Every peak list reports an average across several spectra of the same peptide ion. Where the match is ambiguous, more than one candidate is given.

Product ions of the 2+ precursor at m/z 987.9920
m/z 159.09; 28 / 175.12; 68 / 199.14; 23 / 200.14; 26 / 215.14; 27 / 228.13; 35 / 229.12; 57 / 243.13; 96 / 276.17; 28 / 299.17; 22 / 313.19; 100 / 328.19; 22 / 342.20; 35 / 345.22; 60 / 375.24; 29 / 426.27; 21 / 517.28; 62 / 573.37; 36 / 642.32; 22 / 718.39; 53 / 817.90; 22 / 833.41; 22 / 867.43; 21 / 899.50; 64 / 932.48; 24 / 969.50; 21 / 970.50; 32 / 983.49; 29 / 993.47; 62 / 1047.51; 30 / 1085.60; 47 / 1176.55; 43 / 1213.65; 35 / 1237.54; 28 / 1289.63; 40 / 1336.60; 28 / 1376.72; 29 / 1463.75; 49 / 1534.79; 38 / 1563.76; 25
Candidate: LEVASWLEDVDGKQETR
Conf.: 99%
Species: Escherichia coli | Order not fixed by the main ion series: L1-E2, A4-W6, G12-E15
Interpreted peaks:
mz,ion
175.12,y1
276.17,y2
718.39,y6
833.41,y7
932.48,y8
1047.51,y9
1176.55,y10
1289.63,y11
243.13,b2
342.20,b3
215.14,a2
159.09,imm(W)

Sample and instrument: The material is from Escherichia coli. MS/MS fragmentation: HCD.